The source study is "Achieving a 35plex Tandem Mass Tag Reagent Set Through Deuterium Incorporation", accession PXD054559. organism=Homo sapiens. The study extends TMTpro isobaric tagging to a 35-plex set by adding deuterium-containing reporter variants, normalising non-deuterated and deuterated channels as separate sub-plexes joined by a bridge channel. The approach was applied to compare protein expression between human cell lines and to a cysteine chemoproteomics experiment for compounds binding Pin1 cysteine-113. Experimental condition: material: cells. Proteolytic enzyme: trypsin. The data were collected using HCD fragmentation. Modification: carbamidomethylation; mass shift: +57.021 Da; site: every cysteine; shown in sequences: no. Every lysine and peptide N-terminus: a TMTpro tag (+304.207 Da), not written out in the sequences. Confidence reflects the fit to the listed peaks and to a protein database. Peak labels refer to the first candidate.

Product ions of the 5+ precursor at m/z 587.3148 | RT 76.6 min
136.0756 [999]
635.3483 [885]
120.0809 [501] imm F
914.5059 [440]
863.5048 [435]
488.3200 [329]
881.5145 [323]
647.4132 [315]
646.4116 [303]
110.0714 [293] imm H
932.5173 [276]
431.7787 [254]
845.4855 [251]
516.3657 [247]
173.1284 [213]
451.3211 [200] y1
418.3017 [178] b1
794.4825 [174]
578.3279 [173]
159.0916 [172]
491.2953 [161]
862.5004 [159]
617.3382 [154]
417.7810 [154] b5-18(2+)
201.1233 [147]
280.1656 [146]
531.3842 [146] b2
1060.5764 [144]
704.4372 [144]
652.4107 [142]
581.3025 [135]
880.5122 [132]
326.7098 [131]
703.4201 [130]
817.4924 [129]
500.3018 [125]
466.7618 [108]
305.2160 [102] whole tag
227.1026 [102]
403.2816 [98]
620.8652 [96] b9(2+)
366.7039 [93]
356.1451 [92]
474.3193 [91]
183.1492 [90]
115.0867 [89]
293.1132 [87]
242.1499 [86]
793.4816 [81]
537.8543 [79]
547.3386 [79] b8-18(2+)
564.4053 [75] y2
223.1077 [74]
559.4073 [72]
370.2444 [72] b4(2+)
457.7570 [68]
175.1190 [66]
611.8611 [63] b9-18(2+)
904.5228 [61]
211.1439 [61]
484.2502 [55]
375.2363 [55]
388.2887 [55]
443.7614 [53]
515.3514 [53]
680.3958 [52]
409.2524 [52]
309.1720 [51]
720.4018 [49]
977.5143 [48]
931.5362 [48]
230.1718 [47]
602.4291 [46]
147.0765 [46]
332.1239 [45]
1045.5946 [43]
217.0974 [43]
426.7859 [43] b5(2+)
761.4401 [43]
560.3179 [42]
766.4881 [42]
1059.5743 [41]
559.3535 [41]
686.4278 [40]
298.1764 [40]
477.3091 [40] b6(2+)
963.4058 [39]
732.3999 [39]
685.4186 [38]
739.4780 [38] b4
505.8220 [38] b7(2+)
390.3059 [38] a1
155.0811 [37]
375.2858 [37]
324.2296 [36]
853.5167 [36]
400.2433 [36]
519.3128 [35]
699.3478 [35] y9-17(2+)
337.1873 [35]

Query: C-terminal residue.
Lysine (K)

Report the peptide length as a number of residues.
The peptide has 20 residues.

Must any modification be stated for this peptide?
No modifications to list.

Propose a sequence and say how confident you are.
ILAHLTGTEFMQDPDEEHLK
Chance of being right: 0.99
Other candidates: none in contention

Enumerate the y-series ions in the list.
y1 and y2.